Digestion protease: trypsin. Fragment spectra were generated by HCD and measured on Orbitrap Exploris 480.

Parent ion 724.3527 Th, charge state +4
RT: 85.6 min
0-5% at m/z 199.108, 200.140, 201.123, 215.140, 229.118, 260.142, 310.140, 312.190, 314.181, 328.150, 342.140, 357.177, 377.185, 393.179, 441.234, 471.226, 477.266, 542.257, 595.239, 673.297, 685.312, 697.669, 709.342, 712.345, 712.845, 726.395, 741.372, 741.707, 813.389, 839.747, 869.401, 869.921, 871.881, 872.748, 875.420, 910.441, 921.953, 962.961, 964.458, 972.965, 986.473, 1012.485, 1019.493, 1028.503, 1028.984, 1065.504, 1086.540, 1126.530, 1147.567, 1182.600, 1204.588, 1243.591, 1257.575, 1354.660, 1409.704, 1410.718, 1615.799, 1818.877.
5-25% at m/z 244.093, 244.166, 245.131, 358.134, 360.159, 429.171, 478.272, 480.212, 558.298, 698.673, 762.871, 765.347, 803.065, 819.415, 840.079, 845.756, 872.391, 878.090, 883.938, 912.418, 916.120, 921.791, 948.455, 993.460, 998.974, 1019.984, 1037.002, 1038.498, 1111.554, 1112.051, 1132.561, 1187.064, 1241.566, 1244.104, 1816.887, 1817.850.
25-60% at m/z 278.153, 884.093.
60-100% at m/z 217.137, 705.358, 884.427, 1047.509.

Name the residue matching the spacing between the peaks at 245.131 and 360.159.
The separation is 115.028, consistent with aspartate (D) at residue mass 115.027.

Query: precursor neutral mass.
(m/z − 1.00728) × 4 = 2893.382 Da.

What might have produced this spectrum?
  MLDQNAKPTEEIDLREVFGLDSDMK, probability 99%

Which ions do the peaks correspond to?
mz,ion
199.108,int PT
200.140,int AK
201.123,int LD-28
217.137,a2
229.118,int LD
244.093,int DQ
245.131,b2
260.142,y2-18
278.153,y2
310.140,int PTE-18
314.181,int NAK
328.150,int PTE
357.177,int LDQ
358.134,int DQN
360.159,b3
393.179,y3
429.171,int DQNA
480.212,y4
595.239,y5
673.297,b6
698.673,y18^3
705.358,y12^2
741.372,y19^3
741.707,y19^3 M+1
762.871,y13^2
765.347,y7
803.065,y21^3
819.415,y14^2
845.756,y22^3
875.420,y15-17^2
883.938,y15^2
884.093,y23^3
884.427,y23^3 M+1
912.418,y8
921.791,y24^3
948.455,y16^2
998.974,y17^2
1038.498,y18-18^2
1047.509,y18^2
1111.554,y19^2
1112.051,y19^2 M+1
1257.575,b11
1409.704,y12
1410.718,y12 M+1

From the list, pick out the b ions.
b2, b3, b6 and b11.

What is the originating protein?
Cobaltochelatase subunit CobS (Pden_2189, A1B437), residues 1 to 25.

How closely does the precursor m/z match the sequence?
Using the theoretical m/z of 724.3532, one obtains an error of -0.7 ppm.